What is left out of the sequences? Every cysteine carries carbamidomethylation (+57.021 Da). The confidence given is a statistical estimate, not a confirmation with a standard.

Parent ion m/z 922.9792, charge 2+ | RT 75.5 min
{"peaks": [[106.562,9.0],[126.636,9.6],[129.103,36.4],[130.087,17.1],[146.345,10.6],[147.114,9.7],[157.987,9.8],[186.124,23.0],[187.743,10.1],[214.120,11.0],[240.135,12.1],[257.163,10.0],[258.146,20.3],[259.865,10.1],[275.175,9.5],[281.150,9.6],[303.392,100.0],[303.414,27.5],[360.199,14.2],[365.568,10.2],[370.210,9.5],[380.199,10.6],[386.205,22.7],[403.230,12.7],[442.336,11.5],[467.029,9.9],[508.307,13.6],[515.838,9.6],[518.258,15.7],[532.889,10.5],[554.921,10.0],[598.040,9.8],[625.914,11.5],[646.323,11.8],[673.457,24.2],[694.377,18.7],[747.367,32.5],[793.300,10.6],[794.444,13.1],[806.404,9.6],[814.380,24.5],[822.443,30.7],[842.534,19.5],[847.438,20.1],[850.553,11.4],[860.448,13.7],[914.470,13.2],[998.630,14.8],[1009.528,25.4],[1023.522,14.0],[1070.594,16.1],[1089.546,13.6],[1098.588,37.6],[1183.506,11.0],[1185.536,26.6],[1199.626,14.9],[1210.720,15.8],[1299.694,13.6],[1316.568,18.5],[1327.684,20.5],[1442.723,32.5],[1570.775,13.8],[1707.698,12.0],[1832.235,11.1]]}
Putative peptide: RITHWQYLTQDQQK
Estimated confidence: very high, 99%
Formula: C82H125N25O24 | Monoisotopic mass: 1843.9329 Da | Precursor mass error: +5.9 ppm | Explained intensity: 42% | Bonds covered: 10 of 13 | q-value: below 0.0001 | Neutral mass: 1843.944 Da | Order taken from the database: R1-H4
Marked peaks:
1098.59 b8+
129.10 y1-H2O+
747.37 y6+
1442.72 b11+
822.44 b6+
386.21 y3-NH3+
1327.68 b10+
258.15 y2-NH3+
694.38 b5+
130.09 y1-NH3+
1070.59 a8+
518.26 y4+
1199.63 b9+
1023.52 y8+
1570.78 b12+
860.45 y7+
1299.69 a10+
508.31 b4+
914.47 p-NH3++
794.44 a6+
403.23 y3+
646.32 y5+
257.16 y2-H2O+
147.11 y1+
275.18 y2+

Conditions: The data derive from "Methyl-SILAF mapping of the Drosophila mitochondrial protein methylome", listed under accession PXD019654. The specimen is from Drosophila melanogaster. Proteins were digested with trypsin. Ions fragmented via HCD.